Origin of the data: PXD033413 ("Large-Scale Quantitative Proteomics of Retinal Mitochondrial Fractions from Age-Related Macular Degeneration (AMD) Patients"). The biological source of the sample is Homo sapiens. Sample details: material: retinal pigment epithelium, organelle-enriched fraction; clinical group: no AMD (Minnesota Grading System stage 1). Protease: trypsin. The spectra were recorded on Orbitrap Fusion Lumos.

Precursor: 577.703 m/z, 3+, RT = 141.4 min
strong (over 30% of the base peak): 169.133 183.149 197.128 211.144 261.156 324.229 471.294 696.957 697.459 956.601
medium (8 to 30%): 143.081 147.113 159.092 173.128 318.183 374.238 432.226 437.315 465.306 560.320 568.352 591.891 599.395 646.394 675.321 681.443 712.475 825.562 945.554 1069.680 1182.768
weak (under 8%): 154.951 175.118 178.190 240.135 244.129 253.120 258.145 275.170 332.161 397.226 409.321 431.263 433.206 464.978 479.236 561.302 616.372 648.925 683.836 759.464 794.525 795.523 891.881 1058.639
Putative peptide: AAPVPLLLMILKPVQK (prob. 99%)
Mods: none
Formula: C83H147N19O18S
Calculated monoisotopic mass: 1730.0892 Da
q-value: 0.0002
Observed mass: 1730.087 Da
Peak annotations:
b2 143.081
y1 147.113
b3 240.135
y2-NH3 258.145
y2 275.170
internal PLL 324.229
y3 374.238
internal PLLL 437.315
y4 471.294
internal PLLLM 568.352
y10^2 591.891
y5 599.395
internal PLLLMI 681.443
y12^2 696.957
y12^2+i 697.459
y6 712.475
y7 825.562
y8 956.601
y9 1069.680
y10 1182.768